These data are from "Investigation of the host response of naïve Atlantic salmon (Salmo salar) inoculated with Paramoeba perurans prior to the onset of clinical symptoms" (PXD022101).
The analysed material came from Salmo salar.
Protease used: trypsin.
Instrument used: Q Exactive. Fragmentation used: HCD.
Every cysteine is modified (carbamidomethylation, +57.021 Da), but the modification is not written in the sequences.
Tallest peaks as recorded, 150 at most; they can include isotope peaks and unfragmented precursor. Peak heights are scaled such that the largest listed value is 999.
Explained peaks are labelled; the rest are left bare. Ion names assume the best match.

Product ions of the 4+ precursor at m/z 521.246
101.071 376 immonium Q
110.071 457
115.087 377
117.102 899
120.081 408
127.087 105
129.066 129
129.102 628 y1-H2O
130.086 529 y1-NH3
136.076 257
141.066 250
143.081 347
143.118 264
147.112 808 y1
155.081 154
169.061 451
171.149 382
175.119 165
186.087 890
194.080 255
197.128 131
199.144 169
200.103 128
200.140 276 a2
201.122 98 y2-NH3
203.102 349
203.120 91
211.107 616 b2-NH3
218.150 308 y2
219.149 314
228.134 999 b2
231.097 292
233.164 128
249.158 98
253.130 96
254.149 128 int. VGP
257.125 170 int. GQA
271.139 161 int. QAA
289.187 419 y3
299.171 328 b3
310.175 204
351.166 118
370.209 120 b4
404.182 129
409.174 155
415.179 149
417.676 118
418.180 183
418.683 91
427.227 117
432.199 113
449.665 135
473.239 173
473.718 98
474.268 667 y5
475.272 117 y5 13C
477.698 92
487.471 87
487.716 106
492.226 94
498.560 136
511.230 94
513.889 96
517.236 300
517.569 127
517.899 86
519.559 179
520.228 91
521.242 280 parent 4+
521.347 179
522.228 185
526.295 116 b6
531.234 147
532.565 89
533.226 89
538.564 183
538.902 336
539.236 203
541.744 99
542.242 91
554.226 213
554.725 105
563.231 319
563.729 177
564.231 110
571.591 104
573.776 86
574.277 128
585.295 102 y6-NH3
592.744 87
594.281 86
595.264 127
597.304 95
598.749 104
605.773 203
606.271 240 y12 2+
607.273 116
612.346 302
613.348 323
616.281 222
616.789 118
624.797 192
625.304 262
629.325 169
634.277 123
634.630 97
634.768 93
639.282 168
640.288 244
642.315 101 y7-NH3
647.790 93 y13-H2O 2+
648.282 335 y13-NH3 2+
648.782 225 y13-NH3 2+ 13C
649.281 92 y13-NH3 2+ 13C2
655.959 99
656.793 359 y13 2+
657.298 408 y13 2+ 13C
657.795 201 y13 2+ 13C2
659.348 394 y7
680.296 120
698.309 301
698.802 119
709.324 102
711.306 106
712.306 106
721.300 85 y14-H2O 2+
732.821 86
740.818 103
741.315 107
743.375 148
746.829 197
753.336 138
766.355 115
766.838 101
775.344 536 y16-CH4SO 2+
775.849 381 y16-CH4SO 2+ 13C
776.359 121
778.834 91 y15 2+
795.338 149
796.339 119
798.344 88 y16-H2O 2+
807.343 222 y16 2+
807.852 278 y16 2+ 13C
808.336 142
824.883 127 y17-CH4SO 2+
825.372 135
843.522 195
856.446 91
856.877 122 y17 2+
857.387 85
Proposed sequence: VQAAVGPM(ox)TESLGQGQGQAAK and a calcium ion in place of two protons (+37.947 Da), position not fixed by the fragments
Confidence: 0.80
Also possible: VQAAVGP(ox)MTESLGQGQGQAAK and a calcium ion in place of two protons (+37.947 Da), position not fixed by the fragments, probability 0.10
From protein: Apolipoprotein A-II (LOC106605687, A0A1S3RYP1) | Location: 93-113 | Neutral mass: 2080.955 Da